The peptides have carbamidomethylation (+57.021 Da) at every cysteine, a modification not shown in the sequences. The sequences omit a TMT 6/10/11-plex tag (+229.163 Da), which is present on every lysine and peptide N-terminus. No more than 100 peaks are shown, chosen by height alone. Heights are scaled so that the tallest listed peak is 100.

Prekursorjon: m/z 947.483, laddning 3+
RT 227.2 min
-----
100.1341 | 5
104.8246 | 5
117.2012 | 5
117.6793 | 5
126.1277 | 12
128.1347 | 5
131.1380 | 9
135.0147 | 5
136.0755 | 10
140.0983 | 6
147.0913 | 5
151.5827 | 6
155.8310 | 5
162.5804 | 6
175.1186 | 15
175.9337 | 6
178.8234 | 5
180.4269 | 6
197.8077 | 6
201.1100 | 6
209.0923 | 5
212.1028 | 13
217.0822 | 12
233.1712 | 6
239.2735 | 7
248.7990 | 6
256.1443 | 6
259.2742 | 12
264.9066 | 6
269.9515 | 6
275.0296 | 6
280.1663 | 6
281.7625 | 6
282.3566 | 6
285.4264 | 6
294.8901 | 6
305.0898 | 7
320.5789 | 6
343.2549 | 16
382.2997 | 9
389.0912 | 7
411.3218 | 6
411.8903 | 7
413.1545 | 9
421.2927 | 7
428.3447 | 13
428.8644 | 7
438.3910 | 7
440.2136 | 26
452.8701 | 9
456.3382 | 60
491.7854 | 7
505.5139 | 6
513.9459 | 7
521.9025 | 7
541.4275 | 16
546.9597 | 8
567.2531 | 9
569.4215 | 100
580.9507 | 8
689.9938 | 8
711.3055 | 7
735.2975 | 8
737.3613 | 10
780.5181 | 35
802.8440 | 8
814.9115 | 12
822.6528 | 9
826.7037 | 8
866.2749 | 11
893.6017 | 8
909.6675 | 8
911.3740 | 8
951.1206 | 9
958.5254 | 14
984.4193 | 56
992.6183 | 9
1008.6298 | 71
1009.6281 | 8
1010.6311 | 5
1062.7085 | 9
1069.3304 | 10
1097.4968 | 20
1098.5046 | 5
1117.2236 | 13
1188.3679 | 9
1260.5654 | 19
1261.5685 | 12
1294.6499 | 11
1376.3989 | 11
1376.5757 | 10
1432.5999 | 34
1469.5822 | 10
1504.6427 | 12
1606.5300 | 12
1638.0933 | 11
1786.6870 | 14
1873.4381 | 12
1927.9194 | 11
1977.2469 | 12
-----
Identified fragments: 126.1277 -> reporter, 128.1347 -> reporter, 131.1380 -> reporter, 136.0755 -> Y immonium, 175.1186 -> y1, 212.1028 -> int. PN, 217.0822 -> int. TD, 305.0898 -> int. CSG, 343.2549 -> b1, 428.3447 -> a2, 440.2136 -> int. PNLD, 456.3382 -> b2, 541.4275 -> a3, 567.2531 -> y4, 569.4215 -> b3, 737.3613 -> y6, 780.5181 -> b5, 893.6017 -> b6, 984.4193 -> y8, 1008.6298 -> b7, 1009.6281 -> b7 13C, 1010.6311 -> b7 13C2, 1097.4968 -> y9, 1098.5046 -> y9 13C, 1260.5654 -> y10, 1261.5685 -> y10 13C
Call: LIIPNLDITDAGDYICSGIYNDR (near certain)
PTMs: only the fixed ones; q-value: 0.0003; Observed mass: 2839.427 Da; Order taken from the database: P4-N5, I8-D13, C16-S17, G18-I19, Y20-D22

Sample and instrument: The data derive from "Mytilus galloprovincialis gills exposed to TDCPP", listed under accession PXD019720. Species of origin: Mytilus galloprovincialis. Gill proteins extracted in urea/thiourea/CHAPS, pooled (4 gills), acetone-precipitated, reduced, alkylated, trypsin-digested, TMT6plex-labelled, high-pH reversed-phase fractionated (8 fractions); nanoLC-MS/MS on an LTQ Orbitrap Elite. Sample conditions: run type: fraction series; material: gills; mixed conditions: control, solvent control (acetone) and TDCPP 10 µg/L at 7 and 28 days; extract: high pH reversed-phase peptide fraction; fraction: fraction 5. The peptides result from digestion with trypsin. Run on LTQ Orbitrap Elite.